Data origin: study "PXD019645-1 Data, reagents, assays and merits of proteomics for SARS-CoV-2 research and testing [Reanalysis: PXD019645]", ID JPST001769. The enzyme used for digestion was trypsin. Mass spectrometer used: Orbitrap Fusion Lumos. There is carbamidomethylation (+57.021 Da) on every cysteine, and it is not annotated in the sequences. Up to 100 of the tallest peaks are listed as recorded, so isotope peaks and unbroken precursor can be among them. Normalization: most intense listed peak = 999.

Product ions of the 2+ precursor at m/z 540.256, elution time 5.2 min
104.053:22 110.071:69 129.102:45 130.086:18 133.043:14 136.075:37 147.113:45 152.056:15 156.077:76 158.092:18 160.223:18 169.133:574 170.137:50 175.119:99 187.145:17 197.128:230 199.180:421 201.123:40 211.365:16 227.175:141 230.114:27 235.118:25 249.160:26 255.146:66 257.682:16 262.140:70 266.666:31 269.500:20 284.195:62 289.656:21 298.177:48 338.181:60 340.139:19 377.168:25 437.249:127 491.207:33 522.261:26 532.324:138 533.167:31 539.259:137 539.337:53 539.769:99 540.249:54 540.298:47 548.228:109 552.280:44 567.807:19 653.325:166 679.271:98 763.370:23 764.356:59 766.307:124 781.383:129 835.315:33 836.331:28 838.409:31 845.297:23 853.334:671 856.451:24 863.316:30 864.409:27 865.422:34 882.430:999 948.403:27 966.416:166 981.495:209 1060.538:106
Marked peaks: y1 (147.113), y2 (262.140), y3 (377.168), y4 (491.207), y5 (548.228), y6 (679.271), y6++ (340.139), y7 (766.307), y8 (853.334), y9 (966.416), b2 (227.175), y1-H2O (129.102), y1-NH3 (130.086), y8-H2O (835.315), y9-H2O (948.403), a2 (199.180), imm M (104.053)
Potential peptides:
1. ILSSMGNDDK	near certain, 99%
PTMs: none
Chemical formula: C43H74N12O18S
Theoretical neutral mass: 1078.4965 Da
Matched intensity: 32%
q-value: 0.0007